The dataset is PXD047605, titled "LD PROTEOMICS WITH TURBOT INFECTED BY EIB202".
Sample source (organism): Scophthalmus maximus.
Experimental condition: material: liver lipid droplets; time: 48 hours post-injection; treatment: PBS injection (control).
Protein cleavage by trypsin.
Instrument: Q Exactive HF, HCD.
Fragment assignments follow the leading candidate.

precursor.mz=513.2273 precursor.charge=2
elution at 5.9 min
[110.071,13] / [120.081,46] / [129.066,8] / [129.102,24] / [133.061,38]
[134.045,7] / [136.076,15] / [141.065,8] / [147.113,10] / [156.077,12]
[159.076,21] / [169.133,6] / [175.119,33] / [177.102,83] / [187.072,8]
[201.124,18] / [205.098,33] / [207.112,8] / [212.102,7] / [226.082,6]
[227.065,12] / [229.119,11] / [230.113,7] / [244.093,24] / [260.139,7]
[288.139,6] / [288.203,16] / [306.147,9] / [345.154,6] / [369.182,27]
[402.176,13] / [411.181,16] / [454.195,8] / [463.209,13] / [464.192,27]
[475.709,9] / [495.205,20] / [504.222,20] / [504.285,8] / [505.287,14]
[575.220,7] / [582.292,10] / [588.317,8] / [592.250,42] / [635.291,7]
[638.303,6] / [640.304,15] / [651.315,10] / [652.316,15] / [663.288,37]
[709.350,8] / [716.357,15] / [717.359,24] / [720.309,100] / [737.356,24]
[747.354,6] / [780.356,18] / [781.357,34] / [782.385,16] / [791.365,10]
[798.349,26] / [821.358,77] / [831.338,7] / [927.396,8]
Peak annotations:
175.119,y1 +R
464.192,y3 +C(cam)E
592.250,y4 +Q
663.288,y5 +A
720.309,y6 +G
821.358,y7 +T
411.181,y7++
205.098,b2 +GF
306.147,b3 +T
575.220,y4-NH3
402.176,y7-H2O++
475.709,y8-H2O++
345.154,b4-H2O
177.102,a2
504.222,parent-H2O++
129.066,int GA
141.065,int TG-H2O
159.076,int TG
212.102,int TGA-H2O
230.113,int TGA
120.081,immonium F
Best match: GFTGAQC(cam)ER
How sure: 99%
Formula: C41H64N14O15S
Calculated mass: 1024.4396 Da
Explained intensity: 50%
Cleavages seen: 6 of 8
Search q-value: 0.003
Termini: one end was not made by the enzyme
Order taken from the database: G1-F2, C7-E8